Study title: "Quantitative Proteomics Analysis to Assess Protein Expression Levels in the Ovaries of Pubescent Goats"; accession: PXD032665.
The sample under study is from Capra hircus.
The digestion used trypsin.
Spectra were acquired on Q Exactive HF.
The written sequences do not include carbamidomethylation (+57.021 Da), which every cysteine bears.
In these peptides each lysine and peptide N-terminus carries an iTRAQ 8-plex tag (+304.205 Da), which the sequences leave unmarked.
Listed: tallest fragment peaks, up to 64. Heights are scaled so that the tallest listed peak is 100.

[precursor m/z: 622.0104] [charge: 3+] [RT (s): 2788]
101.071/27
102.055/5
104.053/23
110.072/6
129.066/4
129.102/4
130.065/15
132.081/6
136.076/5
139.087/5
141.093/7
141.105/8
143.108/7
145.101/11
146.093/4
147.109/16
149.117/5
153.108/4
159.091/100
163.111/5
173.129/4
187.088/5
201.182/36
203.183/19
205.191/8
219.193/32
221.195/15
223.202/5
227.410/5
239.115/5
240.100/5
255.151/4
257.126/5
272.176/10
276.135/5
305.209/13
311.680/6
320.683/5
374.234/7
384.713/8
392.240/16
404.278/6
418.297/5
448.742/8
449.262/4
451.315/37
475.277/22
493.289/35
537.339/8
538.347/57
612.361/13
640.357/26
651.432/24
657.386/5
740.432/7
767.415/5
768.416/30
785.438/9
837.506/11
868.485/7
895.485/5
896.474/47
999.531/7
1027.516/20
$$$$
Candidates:
1. STFQQMWISK	0.99
Modified residues: only the fixed ones
Elemental formula: C71[13C]14H134N20[15N]2O22S
Bonds covered: 9 of 9
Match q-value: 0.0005
Neutral mass: 1863.009 Da
Marked peaks:
451.315	y1
538.347	y2
651.432	y3
837.506	y4
392.240	b1
493.289	b2
640.357	b3
768.416	b4
896.474	b5
1027.516	b6
475.277	b2-H2O
612.361	a3
276.135	int(FQ)
101.071	imm Q
104.053	imm M
159.091	imm W
305.209	cleaved tag